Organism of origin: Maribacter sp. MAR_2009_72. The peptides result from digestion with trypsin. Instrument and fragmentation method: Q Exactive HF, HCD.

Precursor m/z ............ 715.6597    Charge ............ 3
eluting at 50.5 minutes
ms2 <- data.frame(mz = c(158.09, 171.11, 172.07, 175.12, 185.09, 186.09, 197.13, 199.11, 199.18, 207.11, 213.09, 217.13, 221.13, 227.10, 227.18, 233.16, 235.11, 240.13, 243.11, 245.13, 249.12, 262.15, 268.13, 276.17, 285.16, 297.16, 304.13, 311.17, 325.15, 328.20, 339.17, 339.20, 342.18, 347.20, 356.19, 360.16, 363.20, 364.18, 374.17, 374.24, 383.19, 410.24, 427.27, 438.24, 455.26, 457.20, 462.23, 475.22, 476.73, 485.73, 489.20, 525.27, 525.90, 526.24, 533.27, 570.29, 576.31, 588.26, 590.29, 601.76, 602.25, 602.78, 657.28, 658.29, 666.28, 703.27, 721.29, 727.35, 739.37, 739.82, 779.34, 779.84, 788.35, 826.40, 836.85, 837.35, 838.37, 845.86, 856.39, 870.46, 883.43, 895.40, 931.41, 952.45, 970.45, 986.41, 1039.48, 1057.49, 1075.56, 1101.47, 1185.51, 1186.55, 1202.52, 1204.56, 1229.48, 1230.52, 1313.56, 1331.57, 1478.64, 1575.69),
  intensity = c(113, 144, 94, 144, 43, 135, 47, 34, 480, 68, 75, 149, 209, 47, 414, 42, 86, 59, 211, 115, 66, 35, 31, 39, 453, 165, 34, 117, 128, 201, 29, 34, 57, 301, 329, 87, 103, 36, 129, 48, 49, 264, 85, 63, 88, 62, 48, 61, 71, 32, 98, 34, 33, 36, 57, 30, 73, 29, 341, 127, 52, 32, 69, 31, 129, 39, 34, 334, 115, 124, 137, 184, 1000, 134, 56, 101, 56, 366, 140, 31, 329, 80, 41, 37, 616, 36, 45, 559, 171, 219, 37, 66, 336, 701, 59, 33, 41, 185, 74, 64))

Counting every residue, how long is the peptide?
Residue count: 20.

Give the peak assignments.
175.12 [y1 +R], 276.17 [y2 +T], 347.20 [y3 +A], 462.23 [y4 +D], 533.27 [y5 +A], 590.29 [y6 +G], 727.35 [y7 +H], 364.18 [y7++], 856.39 [y8 +E], 1101.47 [y10 +MN], 1202.52 [y11 +T], 601.76 [y11++], 1331.57 [y12 +E], 666.28 [y12++], 1478.64 [y13 +F], 739.82 [y13++], 1575.69 [y14 +P], 788.35 [y14++], 845.86 [y15++ +D], 895.40 [y16++ +V], 171.11 [b2 +LG], 285.16 [b3 +N], 356.19 [b4 +A], 455.26 [b5 +V], 570.29 [b6 +D], 158.09 [y1-NH3], 1313.56 [y12-H2O], 657.28 [y12-H2O++], 779.34 [y14-H2O++], 779.84 [y14-NH3++], 836.85 [y15-H2O++], 837.35 [y15-NH3++], 268.13 [b3-NH3], 339.17 [b4-NH3], 438.24 [b5-NH3], 328.20 [a4], 427.27 [a5], 172.07 [int GN], 185.09 [int DP-CO], 186.09 [int NA], 213.09 [int DP], 217.13 [int PF-CO], 243.11 [int GNA], 245.13 [int PF], 360.16 [int DPF], 374.17 [int PFE], 383.19 [int AVDP], 475.22 [int PFET], 489.20 [int DPFE]

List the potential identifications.
LGNAVDPFETMNEHGADATR
Estimated confidence: 99%
Not ruled out: none close
Likely co-fragmented peptide: LLFSSGSYNVTSR/2 at m/z 715.87, with 227.18 [b2], 262.15 [y2], 363.20 [y3], 374.24 [b3], 576.31 [y5], 739.37 [y6], 826.40 [y7], 883.43 [y8], 1057.49 [y10], 1204.56 [y11]